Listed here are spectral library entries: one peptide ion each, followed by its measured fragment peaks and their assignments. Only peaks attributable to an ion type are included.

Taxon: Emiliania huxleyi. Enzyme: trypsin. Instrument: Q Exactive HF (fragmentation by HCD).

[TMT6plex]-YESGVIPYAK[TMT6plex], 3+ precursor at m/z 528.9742
136.076; 20 imm Y / 230.170; 46 cleaved tag / 233.129; 64 internal PY-CO / 261.123; 16 internal PY / 332.161; 3 internal PYA / 354.218; 8 y4++ / 365.239; 7 a1 / 376.276; 40 y1 /
393.233; 11 b1 / 429.303; 1 y2-H2O / 447.313; 100 y2 / 494.282; 4 a2 / 522.276; 16 b2 / 581.314; 2 a3 / 591.297; 3 b3-H2O / 609.308; 15 b3 /
610.376; 45 y3 / 638.335; 4 a4 / 648.320; 8 b4-H2O / 666.330; 55 b4 / 707.429; 18 y4 / 737.403; 17 a5 / 765.398; 21 b5 / 878.483; 3 b6
P(correct): 99%

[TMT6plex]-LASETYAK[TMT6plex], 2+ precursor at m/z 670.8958
136.076; 4 imm Y / 230.170; 100 cleaved tag / 315.260; 17 a1 / 343.255; 25 b1 / 376.276; 19 y1 / 386.297; 3 a2 / 414.292; 12 b2 / 430.286; 1 y2-NH3 /
447.313; 10 y2 / 473.329; 5 a3 / 501.324; 5 b3 / 602.372; 3 a4 / 610.377; 5 y3 / 630.366; 7 b4 / 703.419; 1 a5 / 711.424; 4 y4 /
713.404; 2 b5-H2O / 731.414; 4 b5 / 840.468; 1 y5 / 866.483; 2 a6 / 876.468; 2 b6-H2O / 894.478; 3 b6 / 927.499; 4 y6 / 965.514; 2 b7 /
998.536; 4 y7
P(correct): 99%

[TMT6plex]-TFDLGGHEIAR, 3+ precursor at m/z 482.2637
110.072; 100 imm H / 112.087; 6 imm R-NH3 / 120.081; 31 imm F / 157.109; 5 y1-H2O / 158.093; 19 y1-NH3 / 167.093; 8 internal GH-CO / 175.119; 67 y1 / 195.088; 11 internal GH /
229.130; 15 y2-NH3 / 230.170; 88 cleaved tag / 246.156; 12 y2 / 249.099; 5 internal HE-H2O / 252.109; 6 internal GGH / 267.109; 7 internal HE / 303.223; 6 a1 / 313.175; 17 y5++ /
324.131; 6 internal GHE / 331.218; 19 b1 / 359.240; 29 y3 / 370.196; 5 y7++ / 381.152; 7 internal GGHE / 450.292; 5 a2 / 470.273; 9 y4-H2O / 478.286; 16 b2 /
488.283; 32 y4 / 593.314; 78 b3 / 607.330; 5 y5-H2O / 625.342; 6 y5 / 682.364; 5 y6 / 739.385; 8 y7 / 763.419; 8 b5 / 820.441; 10 b6
P(correct): 99%

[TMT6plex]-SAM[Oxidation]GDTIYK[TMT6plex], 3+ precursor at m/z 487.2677
136.076; 21 imm Y / 230.170; 100 cleaved tag / 289.207; 4 a1 / 317.202; 8 b1 / 360.245; 4 a2 / 376.276; 46 y1 / 388.240; 31 b2 / 471.276; 8 b3-CH4SO /
528.299; 5 b4-CH4SO / 535.275; 12 b3 / 539.339; 53 y2 / 592.296; 5 b4 / 643.325; 13 b5-CH4SO / 707.324; 5 b5
P(correct): 99%

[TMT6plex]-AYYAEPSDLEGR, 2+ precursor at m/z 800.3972
102.056; 3 imm E / 112.087; 3 imm R-NH3 / 136.076; 9 imm Y / 157.109; 1 y1-H2O / 158.093; 17 y1-NH3 / 175.119; 19 y1 / 185.092; 3 internal PS / 215.114; 9 y2-NH3 /
215.139; 3 internal LE-CO / 230.170; 100 cleaved tag / 232.141; 53 y2 / 243.134; 3 internal LE / 273.213; 27 a1 / 282.109; 8 internal PSD-H2O / 300.119; 17 internal PSD / 301.208; 47 b1 /
361.183; 2 y3 / 413.204; 3 internal PSDL / 436.276; 13 a2 / 464.271; 34 b2 / 474.267; 41 y4 / 542.246; 3 internal PSDLE / 599.340; 12 a3 / 627.334; 26 b3 /
698.371; 15 b4 / 773.379; 18 y7 / 827.414; 20 b5 / 973.459; 6 y9 / 1126.528; 5 b8 / 1136.523; 3 y10
P(correct): 99%

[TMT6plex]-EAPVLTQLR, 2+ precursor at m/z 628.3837
101.071; 3 imm Q / 112.087; 4 imm R-NH3 / 158.093; 17 y1-NH3 / 175.119; 38 y1 / 230.170; 100 cleaved tag / 271.176; 4 y2-NH3 / 288.203; 3 y2 / 310.213; 3 internal PVL /
331.218; 21 a1 / 359.213; 32 b1 / 402.255; 9 a2 / 430.250; 24 b2 / 517.310; 3 y4 / 527.303; 4 b3 / 598.376; 8 a4 / 626.371; 24 b4 /
739.456; 6 b5 / 822.493; 3 b6-H2O / 826.515; 8 y7 / 897.552; 12 y8
P(correct): 99%